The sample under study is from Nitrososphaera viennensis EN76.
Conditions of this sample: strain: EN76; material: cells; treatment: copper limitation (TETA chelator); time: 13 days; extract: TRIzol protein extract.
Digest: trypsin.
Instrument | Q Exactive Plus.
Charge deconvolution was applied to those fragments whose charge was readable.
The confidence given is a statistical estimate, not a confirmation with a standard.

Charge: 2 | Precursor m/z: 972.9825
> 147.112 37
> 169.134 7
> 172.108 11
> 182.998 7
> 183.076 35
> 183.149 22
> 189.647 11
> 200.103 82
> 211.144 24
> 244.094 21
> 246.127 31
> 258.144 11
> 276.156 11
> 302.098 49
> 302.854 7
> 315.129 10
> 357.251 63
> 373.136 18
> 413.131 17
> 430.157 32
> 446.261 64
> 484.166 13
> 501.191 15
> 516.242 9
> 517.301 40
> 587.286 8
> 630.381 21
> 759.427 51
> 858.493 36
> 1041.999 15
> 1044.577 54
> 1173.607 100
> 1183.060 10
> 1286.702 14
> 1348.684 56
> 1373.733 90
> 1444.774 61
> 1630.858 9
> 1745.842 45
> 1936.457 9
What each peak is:
| m/z | ion |
|---|---|
| 147.112 | y1 |
| 276.156 | y2 |
| 446.261 | y4 |
| 517.301 | y5 |
| 630.381 | y6 |
| 759.427 | y7 |
| 858.493 | y8 |
| 1044.577 | y9 |
| 1173.607 | y10 |
| 1286.702 | y11 |
| 1373.733 | y12 |
| 1444.774 | y13 |
| 1630.858 | y15 |
| 1745.842 | y16 |
| 200.103 | b2 |
| 315.129 | b3 |
| 430.157 | b4 |
| 501.191 | b5 |
| 258.144 | y2-H2O |
| 183.076 | b2-NH3 |
| 413.131 | b4-NH3 |
| 484.166 | b5-NH3 |
| 172.108 | a2 |
| 244.094 | internal QD |
| 302.098 | internal DDA |
| 373.136 | internal DDAA |
| 516.242 | internal SLEW |
Proposed sequence: AQDDAASLEWVELAGIEK
Reliability: firm
Alternatives: none found
Precursor error: +1.4 ppm; Bond coverage: 15 of 17; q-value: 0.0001; Protein's organism: Nitrososphaera viennensis; Observed mass: 1943.950 Da; Order taken from the database: A1-Q2, G15-I16